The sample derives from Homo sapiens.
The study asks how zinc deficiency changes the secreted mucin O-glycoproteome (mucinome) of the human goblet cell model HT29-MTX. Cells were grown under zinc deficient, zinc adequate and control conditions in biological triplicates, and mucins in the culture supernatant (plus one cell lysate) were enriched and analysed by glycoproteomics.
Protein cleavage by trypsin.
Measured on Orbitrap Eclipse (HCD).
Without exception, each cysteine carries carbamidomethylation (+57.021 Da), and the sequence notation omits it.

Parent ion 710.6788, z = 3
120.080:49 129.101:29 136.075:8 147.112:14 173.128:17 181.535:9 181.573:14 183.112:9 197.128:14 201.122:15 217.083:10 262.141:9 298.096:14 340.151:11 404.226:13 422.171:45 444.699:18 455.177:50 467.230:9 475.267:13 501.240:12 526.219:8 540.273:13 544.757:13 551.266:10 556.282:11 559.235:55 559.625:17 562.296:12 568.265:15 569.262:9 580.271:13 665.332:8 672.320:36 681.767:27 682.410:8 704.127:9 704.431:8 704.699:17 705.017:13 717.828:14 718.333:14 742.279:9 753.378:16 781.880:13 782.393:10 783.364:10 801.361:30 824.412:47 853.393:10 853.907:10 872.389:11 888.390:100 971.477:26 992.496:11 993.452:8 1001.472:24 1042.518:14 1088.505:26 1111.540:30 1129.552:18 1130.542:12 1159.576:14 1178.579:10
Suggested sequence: (-17.03)-QLDDLKGAFASLSELHCDK - very high
PTMs: cyclisation to pyroglutamate on the N-terminus
Elemental formula: C92H144N24O32S
Explained intensity: 73%
Bonds covered: 16 of 18
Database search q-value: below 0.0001
Source protein: Hemoglobin fetal subunit beta (P02081)
Measured neutral mass: 2129.015 Da
Residues the ladder does not order: Q1-D3
Matched peaks:
* 120.08 = imm F
* 129.10 = y1-H2O
* 147.11 = y1
* 173.13 = int. SL-CO
* 183.11 = int. SL-H2O
* 197.13 = a2
* 201.12 = int. SL
* 217.08 = int. SE
* 262.14 = y2
* 298.10 = int. HC
* 340.15 = b3
* 404.23 = int. KGAF
* 422.17 = y3
* 444.70 = y7++
* 455.18 = b4
* 501.24 = y8++
* 544.76 = y9++
* 556.28 = b11-H2O++
* 559.24 = y4
* 568.27 = b5
* 580.27 = y10++
* 665.33 = b13++
* 672.32 = y5
* 717.83 = y13++
* 718.33 = y13++ M+1
* 753.38 = b7
* 781.88 = y14++
* 801.36 = y6
* 824.41 = b8
* 888.39 = y7
* 971.48 = b9
* 1001.47 = y8
* 1042.52 = b10
* 1088.51 = y9
* 1111.54 = b11-H2O
* 1129.55 = b11